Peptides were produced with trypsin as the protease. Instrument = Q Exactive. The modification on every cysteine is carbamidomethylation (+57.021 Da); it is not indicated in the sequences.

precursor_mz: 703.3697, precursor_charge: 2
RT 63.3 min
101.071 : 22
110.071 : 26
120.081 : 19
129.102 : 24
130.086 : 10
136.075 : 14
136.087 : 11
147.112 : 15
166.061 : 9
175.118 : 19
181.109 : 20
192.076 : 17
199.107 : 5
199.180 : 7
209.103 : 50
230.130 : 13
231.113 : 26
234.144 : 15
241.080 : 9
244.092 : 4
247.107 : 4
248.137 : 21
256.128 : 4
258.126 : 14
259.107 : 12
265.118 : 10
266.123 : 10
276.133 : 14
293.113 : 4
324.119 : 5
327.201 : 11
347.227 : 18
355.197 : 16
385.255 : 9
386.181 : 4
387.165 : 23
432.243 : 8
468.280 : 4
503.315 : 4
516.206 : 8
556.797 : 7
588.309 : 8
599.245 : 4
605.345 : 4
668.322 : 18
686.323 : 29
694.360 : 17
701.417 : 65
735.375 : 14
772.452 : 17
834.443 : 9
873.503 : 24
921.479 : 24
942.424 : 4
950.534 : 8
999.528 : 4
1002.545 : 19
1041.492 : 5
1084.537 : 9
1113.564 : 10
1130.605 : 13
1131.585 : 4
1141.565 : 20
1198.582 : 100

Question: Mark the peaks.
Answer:
* 101.071 = a1
* 120.081 = immonium F
* 129.102 = y1-H2O
* 130.086 = y1-NH3
* 147.112 = y1
* 234.144 = y2
* 248.137 = a2
* 256.128 = int(PTG)
* 258.126 = b2-H2O
* 259.107 = b2-NH3
* 276.133 = b2
* 347.227 = y3
* 355.197 = int(PTGV)
* 386.181 = b3-H2O
* 387.165 = b3-NH3
* 468.280 = int(PTGVL)
* 503.315 = y5
* 516.206 = b4-NH3
* 556.797 = y11-H2O++
* 694.360 = precursor-H2O++
* 701.417 = y7
* 772.452 = y8
* 873.503 = y9
* 942.424 = b9-H2O
* 1002.545 = y10
* 1041.492 = b10-H2O
* 1113.564 = y11-NH3
* 1130.605 = y11

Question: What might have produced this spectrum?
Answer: QFQETAPTGVLSK
Est. probability: 0.99